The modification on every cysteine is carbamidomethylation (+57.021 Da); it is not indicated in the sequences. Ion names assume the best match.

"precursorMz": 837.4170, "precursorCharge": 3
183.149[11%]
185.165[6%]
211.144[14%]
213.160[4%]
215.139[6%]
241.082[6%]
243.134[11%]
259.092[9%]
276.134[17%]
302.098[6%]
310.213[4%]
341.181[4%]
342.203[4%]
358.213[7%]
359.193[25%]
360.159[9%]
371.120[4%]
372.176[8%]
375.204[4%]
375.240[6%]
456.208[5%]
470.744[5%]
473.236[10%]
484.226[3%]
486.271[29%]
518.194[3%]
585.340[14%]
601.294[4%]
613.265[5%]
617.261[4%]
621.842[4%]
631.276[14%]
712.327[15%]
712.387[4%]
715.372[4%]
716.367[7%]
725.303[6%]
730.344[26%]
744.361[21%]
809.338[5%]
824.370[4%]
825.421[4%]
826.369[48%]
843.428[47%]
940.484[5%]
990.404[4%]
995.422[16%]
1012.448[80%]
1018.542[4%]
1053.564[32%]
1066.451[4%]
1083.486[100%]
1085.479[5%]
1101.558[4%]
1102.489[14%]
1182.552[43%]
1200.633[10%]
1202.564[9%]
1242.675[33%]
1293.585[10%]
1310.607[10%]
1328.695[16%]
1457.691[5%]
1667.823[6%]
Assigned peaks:
359.19: y3 +PDK
473.24: y4 +N
712.33: y7 +D[Dehydrated]AA
826.37: y8 +N
1012.45: y9 +W
1083.49: y10 +A
1182.55: y11 +V
1310.61: y12 +Q
1457.69: y13 +F
1667.82: y15 +PL
631.28: b6
744.36: b7 +I
843.43: b8 +V
940.48: b9 +P
1053.56: b10 +L
1200.63: b11 +F
1328.70: b12 +Q
341.18: y3-H2O
456.21: y4-NH3
809.34: y8-NH3
995.42: y9-NH3
1066.45: y10-NH3
1293.59: y12-NH3
484.23: b5-H2O
613.27: b6-H2O
825.42: b8-H2O
716.37: a7
183.15: internal-PL-CO
185.17: internal-IV-CO
211.14: internal-PL
213.16: internal-IV
215.14: internal-EI-CO
241.08: internal-EE-H2O
243.13: internal-EI
259.09: internal-EE
276.13: internal-FQ
310.21: internal-IVP
342.20: internal-EIV
358.21: internal-PLF
372.18: internal-EEI
375.20: internal-FQV
486.27: internal-PLFQ
585.34: internal-PLFQV
Possible peptides:
1. IGMAEEIVPLFQVAWND[Dehydrated]AANPDK	probable
Chemical formula: C114H172N28O34S | Calculated mass: 2509.2311 Da | Mass error: -0.8 ppm | Bond coverage: 13 of 22 | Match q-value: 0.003 | Residues the ladder does not order: I1-E6, D17-A19, P21-K23

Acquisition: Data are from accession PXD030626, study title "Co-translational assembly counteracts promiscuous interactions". The sample analysed here came from Saccharomyces cerevisiae. Recorded for this sample: material: affinity pull-down eluate. Peptides were produced with trypsin as the protease. Run on Orbitrap Fusion Lumos. Note that fragments of known charge are reported as if singly charged.